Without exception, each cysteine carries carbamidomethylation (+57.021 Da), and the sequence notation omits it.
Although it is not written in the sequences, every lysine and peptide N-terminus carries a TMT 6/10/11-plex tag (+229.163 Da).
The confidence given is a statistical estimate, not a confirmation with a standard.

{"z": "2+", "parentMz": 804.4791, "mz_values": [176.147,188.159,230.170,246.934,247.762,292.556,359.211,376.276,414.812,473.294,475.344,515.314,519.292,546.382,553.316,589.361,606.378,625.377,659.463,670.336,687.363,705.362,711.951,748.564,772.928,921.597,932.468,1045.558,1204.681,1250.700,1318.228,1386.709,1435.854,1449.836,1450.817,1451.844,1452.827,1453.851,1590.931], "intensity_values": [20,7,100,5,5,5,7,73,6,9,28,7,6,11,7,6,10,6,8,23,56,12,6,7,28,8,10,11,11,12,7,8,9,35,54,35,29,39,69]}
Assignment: ERGDYVLAVK (very high)
Modifications: only the fixed ones | Formula: C67[13C]8H124N16[15N]2O20 | Error: -0.7 ppm | Bond coverage: 7 of 9 | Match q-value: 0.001 | Source protein: Filamin-B (FLNB, O75369) | Residues: 2577-2586 | Species: Homo sapiens | Order not shown by the fragments: G3-D4, Y5-V6
Peak labels: cleaved tag (230.170), b1 (359.211), y1 (376.276), y2 (475.344), b2 (515.314), y3 (546.382), y9 2+ (625.377), y4 (659.463), b4-NH3 (670.336), b4 (687.363), y6 (921.597), b6-NH3 (932.468), b7-NH3 (1045.558)

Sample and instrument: Sample from Homo sapiens. The sample: material: secretome (cell culture supernatant). Cleaved with trypsin. Source instrument: Q Exactive.